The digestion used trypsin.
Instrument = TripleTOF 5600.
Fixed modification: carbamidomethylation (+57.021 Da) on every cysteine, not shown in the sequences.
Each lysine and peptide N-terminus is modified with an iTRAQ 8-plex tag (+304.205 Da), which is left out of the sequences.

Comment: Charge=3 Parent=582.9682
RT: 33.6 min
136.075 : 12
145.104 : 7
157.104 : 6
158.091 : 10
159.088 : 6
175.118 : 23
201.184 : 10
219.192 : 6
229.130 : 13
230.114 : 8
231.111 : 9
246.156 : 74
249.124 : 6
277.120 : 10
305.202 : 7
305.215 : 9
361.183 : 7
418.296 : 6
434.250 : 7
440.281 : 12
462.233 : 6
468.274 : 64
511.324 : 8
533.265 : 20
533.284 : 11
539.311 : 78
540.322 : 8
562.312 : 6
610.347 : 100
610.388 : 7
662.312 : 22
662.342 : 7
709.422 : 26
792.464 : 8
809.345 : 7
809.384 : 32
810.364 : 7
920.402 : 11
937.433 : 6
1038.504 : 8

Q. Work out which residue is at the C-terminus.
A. It is arginine (R).

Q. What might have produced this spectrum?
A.
1. YAAVTQFEATDAR: confident

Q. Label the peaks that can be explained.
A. y1 = 175.118 | y2 = 246.156 | y3 = 361.183 | y4 = 462.233 | y5 = 533.265 | y6 = 662.312 | y7 = 809.384 | y8 = 937.433 | b1 = 468.274 | b2 = 539.311 | b3 = 610.347 | b4 = 709.422 | y1-NH3 = 158.091 | y2-NH3 = 229.130 | y8-NH3 = 920.402 | b5-H2O = 792.464 | a1 = 440.281 | a2 = 511.324 | internal TQ = 230.114 | imm. Y = 136.075 | cleaved tag = 305.215

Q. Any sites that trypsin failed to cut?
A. No site was missed.